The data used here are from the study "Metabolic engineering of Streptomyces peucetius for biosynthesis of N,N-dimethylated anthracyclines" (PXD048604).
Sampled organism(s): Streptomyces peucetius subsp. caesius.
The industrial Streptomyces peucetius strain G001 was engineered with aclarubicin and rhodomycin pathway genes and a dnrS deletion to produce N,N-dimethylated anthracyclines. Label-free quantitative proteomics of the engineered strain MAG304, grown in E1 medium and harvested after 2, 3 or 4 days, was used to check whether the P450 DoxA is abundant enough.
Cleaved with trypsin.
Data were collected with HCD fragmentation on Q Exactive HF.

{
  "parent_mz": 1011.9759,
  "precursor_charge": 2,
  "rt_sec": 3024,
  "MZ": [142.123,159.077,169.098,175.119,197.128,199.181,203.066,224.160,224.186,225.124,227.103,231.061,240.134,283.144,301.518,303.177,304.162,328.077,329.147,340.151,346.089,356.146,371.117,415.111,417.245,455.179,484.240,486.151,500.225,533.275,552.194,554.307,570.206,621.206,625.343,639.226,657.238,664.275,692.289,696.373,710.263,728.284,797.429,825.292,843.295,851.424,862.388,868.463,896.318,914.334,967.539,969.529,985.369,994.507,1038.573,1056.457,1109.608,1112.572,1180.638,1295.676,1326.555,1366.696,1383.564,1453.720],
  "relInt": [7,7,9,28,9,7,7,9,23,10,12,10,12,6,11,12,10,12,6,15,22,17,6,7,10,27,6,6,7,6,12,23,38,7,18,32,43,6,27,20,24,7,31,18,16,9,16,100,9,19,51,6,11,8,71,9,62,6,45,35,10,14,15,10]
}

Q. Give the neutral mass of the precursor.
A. The calculation (m/z − 1.00728) × 2 returns 2021.937 Da.

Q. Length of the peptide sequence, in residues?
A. 20 amino acid residues.

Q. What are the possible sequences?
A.
1. [Gln->pyro-Glu]-QLDDDSADAAAVATAAHLER [very high, 99%]

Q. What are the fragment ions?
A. 159.08 -> int. SA | 175.12 -> y(1) | 197.13 -> a(2) | 203.07 -> int. DS | 225.12 -> b(2) | 231.06 -> int. DD | 304.16 -> y(2) | 329.15 -> int. ADAA | 340.15 -> b(3) | 346.09 -> int. DDD | 417.25 -> y(3) | 455.18 -> b(4) | 552.19 -> b(5)-H2O | 554.31 -> y(4) | 570.21 -> b(5) | 625.34 -> y(5) | 639.23 -> b(6)-H2O | 657.24 -> b(6) | 696.37 -> y(6) | 710.26 -> b(7)-H2O | 728.28 -> b(7) | 797.43 -> y(7) | 825.29 -> b(8)-H2O | 843.30 -> b(8) | 851.42 -> y(8)-NH3 | 868.46 -> y(8) | 896.32 -> b(9)-H2O | 914.33 -> b(9) | 967.54 -> y(9) | 985.37 -> b(10) | 1038.57 -> y(10) | 1109.61 -> y(11) | 1180.64 -> y(12) | 1295.68 -> y(13) | 1366.70 -> y(14) | 1453.72 -> y(15)

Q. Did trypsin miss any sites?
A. The peptide contains none.

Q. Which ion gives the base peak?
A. That's y(8) at m/z 868.463, in other words the last 8 residues (ATAAHLER), charge 1+.

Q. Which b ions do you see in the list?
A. b2, b3, b4, b5, b6, b7, b8, b9 and b10.